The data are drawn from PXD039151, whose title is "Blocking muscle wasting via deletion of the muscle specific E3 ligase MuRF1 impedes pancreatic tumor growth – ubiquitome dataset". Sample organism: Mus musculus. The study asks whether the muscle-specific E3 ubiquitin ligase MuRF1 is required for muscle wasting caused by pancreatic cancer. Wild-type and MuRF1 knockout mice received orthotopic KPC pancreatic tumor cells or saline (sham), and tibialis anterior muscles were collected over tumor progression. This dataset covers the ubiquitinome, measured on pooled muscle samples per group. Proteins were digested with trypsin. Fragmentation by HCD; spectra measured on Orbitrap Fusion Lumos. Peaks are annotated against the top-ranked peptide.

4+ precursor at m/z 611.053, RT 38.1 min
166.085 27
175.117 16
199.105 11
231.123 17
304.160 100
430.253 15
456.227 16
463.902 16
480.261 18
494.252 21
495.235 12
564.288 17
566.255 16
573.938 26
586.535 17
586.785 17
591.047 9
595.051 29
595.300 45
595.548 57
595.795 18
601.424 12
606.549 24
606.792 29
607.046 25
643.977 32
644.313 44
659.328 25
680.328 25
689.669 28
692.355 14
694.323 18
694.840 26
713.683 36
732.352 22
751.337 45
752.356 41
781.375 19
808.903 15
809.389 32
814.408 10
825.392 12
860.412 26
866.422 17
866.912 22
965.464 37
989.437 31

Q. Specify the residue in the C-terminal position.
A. Arginine, symbol R.

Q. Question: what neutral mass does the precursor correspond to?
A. From (m/z − 1.00728) × 4 we get 2440.183 Da.

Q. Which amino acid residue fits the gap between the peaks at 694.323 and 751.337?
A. Delta = 57.014; match: glycine (G) (residue mass 57.021).

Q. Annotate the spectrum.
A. 175.117 -> y1, 304.160 -> y2, 566.255 -> y4, 694.323 -> y5, 751.337 -> y6, 989.437 -> y8, 659.328 -> y11++, 694.840 -> y12++, 752.356 -> y13++, 808.903 -> y14++, 866.422 -> y15++, 965.464 -> y17++, 643.977 -> y17+++, 689.669 -> y18+++, 732.352 -> y19+++, 781.375 -> y20+++, 825.392 -> b7, 564.288 -> b15+++, 494.252 -> b4-H2O, 495.235 -> b4-NH3, 692.355 -> b6-H2O, 595.051 -> parent-CH4SO++++, 606.549 -> parent-H2O++++, 606.792 -> parent-NH3++++, 199.105 -> internal-PT, 595.300 -> parent-CH4SO++++ isotope, 595.548 -> parent-CH4SO++++ 2nd isotope, 595.795 -> parent-CH4SO++++ 3rd isotope, 607.046 -> parent-NH3++++ isotope, 644.313 -> y17+++ isotope

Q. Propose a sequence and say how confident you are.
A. VM(+15.99)KHPTDLDASKITHGQFDER (high)

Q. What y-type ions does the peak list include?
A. y1, y2, y4, y5, y6, y8, y11, y12, y13, y14, y15, y17, y18, y19 and y20.